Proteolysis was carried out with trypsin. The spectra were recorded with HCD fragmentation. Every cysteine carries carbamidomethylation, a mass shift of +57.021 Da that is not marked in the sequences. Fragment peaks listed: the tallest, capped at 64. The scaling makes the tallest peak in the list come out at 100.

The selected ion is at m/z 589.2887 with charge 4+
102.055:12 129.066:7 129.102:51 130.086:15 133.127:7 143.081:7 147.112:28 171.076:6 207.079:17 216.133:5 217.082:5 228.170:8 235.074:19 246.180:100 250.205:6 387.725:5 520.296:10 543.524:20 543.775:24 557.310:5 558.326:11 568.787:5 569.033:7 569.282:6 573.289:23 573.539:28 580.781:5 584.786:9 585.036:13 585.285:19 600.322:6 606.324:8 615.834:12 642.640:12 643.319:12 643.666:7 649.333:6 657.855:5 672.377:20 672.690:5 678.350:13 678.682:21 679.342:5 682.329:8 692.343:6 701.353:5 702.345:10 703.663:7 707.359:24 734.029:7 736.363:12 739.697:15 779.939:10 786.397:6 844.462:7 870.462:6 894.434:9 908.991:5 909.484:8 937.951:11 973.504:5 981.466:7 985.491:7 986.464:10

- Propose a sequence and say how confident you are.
  * M(+15.99)SSSEEESKIDLLDRKEDVK [99%]

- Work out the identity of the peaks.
  - 102.055: imm E
- 129.102: y1-H2O
- 130.086: y1-NH3
- 147.112: y1
- 171.076: b2-CH4SO
- 207.079: a2
- 216.133: int. SK
- 217.082: int. SE
- 228.170: y2-H2O
- 235.074: b2
- 246.180: y2
- 387.725: y6 2+
- 520.296: y13 3+
- 558.326: y9 2+
- 573.289: precursor-CH4SO 4+
- 573.539: precursor-CH4SO 4+ isotope
- 584.786: precursor-H2O 4+
- 585.036: precursor-NH3 4+
- 585.285: precursor-NH3 4+ isotope
- 606.324: y15 3+
- 615.834: y10 2+
- 649.333: y16 3+
- 672.377: y11 2+
- 678.350: y17 3+
- 678.682: y17 3+ isotope
- 703.663: b18 3+
- 707.359: y18 3+
- 736.363: y19 3+
- 779.939: y13 2+
- 844.462: y14 2+
- 973.504: y16 2+

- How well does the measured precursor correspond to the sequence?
  m/z (calc) = 589.2902; error = -2.6 ppm.

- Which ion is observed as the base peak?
  That's y2 at m/z 246.180, in other words the last 2 residues (VK), charge 1+.